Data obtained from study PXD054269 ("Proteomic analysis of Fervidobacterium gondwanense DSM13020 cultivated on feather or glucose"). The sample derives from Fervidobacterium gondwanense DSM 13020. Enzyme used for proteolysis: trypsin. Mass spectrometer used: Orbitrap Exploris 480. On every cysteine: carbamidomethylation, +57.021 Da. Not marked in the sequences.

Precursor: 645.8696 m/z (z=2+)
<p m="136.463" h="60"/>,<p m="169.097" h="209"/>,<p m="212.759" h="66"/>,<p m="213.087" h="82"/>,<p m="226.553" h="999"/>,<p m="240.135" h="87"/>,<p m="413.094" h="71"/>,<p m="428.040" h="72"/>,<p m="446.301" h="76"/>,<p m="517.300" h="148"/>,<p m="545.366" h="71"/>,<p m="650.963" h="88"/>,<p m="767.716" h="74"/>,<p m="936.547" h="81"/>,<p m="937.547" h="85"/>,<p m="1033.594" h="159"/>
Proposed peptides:
1) VSAPDYLVSIVK | 90%
Calculated mass: 1289.7231 Da | Precursor error: +1.2 ppm | Share of listed intensity explained: 38% | Protein: EF-hand domain-containing protein (SAMN02745226_01306, A0A1M7SVZ7) | Protein positions: 78-89 | Observed mass: 1289.725 Da
Fragment ions: 169.097 [b2-H2O], 1033.594 [y9], 517.300 [y9++], 240.135 [b3-H2O], 937.547 [y8 M+1], 936.547 [y8], 446.301 [y4], 545.366 [y5]